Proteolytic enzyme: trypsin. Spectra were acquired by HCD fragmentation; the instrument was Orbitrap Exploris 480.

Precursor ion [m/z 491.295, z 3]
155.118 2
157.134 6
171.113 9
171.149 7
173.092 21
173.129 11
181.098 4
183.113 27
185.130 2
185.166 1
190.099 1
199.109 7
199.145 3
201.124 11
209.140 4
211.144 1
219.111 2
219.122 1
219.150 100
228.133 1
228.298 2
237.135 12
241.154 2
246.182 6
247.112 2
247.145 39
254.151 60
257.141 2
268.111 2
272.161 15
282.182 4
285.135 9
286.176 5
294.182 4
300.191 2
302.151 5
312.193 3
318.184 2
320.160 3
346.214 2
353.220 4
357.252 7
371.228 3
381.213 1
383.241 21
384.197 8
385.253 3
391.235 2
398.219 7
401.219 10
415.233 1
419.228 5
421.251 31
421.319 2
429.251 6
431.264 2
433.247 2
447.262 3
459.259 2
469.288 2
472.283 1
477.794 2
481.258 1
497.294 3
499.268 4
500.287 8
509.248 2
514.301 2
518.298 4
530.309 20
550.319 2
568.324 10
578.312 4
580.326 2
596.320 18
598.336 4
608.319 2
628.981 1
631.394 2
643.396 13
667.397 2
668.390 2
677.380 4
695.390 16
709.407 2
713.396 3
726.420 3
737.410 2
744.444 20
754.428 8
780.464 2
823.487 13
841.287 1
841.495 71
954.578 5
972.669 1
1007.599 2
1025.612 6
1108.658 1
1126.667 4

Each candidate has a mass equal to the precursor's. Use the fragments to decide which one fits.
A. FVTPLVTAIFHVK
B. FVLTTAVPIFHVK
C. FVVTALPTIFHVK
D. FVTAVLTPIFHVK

C = FVVTALPTIFHVK. Totals of matched b and y ions: 5 for A, 5 for B, 15 for C and 11 for D.

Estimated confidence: confident
Fragment matches: 246.182 y2; 383.241 y3; 530.309 y4; 643.396 y5; 744.444 y6; 841.495 y7; 421.251 y7++; 954.578 y8; 477.794 y8++; 1025.612 y9; 1126.667 y10; 247.145 b2; 346.214 b3; 447.262 b4; 518.298 b5; 823.487 y7-H2O; 1007.599 y9-H2O; 1108.658 y10-H2O; 429.251 b4-H2O; 500.287 b5-H2O; 219.150 a2; 157.134 int AL-CO; 171.113 int PT-CO; 171.149 int VV-CO; 173.092 int TA; 173.129 int VT-CO; 181.098 int PT-H2O; 183.113 int VT-H2O; 185.130 int AL; 199.109 int PT; 199.145 int VV; 201.124 int VT; 209.140 int HV-CO; 211.144 int LP; 237.135 int HV; 254.151 int VTA-H2O; 257.141 int FH-CO; 272.161 int VTA; 282.182 int ALP; 285.135 int FH; 286.176 int TAL; 294.182 int LPT-H2O; 300.191 int VVT; 312.193 int LPT; 371.228 int VVTA; 398.219 int IFH; 459.259 int PTIF; 499.268 int TIFH; 596.320 int PTIFH; 695.390 int PTIFHV